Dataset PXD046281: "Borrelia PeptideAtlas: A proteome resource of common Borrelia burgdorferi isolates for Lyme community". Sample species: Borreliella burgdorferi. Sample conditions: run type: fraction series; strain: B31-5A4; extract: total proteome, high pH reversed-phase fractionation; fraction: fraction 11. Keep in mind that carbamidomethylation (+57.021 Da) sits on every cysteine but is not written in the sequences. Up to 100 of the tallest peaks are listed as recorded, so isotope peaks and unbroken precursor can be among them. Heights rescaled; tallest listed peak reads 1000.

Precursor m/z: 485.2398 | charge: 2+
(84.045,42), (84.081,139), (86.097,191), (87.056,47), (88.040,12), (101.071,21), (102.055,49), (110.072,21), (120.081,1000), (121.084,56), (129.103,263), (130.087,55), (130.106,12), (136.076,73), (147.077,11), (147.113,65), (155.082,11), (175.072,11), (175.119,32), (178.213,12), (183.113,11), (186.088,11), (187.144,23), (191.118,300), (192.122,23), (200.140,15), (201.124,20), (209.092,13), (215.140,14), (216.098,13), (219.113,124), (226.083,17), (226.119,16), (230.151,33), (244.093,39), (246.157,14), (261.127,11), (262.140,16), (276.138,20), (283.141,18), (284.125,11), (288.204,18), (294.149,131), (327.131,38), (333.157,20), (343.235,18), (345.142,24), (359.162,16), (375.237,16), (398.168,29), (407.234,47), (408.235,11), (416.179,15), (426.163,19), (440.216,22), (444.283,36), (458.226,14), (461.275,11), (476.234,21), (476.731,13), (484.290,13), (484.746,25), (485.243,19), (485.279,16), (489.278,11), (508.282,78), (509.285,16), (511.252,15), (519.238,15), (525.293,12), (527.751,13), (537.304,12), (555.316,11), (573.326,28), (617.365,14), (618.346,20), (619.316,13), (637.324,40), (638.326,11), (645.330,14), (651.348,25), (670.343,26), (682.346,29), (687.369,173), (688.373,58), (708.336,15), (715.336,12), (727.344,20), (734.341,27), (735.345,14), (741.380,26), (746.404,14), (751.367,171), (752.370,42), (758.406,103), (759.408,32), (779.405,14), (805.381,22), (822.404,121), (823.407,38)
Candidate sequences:
  FANETIM[+15.9949]K | near certain, 99%
Modified residues: oxidation on M7
Theoretical neutral mass: 968.4637 Da
Intensity explained: 82%
Neutral mass: 968.465 Da
Order not shown by the fragments: none
Interpreted peaks:
147.11 → y1
294.15 → y2
407.23 → y3
508.28 → y4
637.32 → y5
751.37 → y6
822.40 → y7
219.11 → b2
333.16 → b3
129.10 → y1-H2O
130.09 → y1-NH3
230.15 → y2-CH4SO
276.14 → y2-H2O
343.24 → y3-CH4SO
444.28 → y4-CH4SO
573.33 → y5-CH4SO
619.32 → y5-H2O
687.37 → y6-CH4SO
734.34 → y6-NH3
758.41 → y7-CH4SO
191.12 → a2
476.23 → precursor-H2O^2+
485.24 → precursor^2+
186.09 → internal AN
187.14 → internal TI-CO
215.14 → internal TI
216.10 → internal NE-CO
226.08 → internal NE-H2O
244.09 → internal NE
261.13 → internal IM[+15.9949]
327.13 → internal NET-H2O
345.14 → internal NET
416.18 → internal ANET
458.23 → internal NETI
84.05 → immonium E-H2O
84.08 → immonium K-NH3
86.10 → immonium L/I
87.06 → immonium N
102.06 → immonium E
120.08 → immonium F
121.08 → immonium F isotope
130.11 → y1-H2O isotope
192.12 → a2 isotope
408.24 → y3 isotope
476.73 → precursor-H2O^2+ isotope
509.29 → y4 isotope
638.33 → y5 isotope
688.37 → y6-CH4SO isotope
735.35 → y6-NH3 isotope
752.37 → y6 isotope
759.41 → y7-CH4SO isotope
823.41 → y7 isotope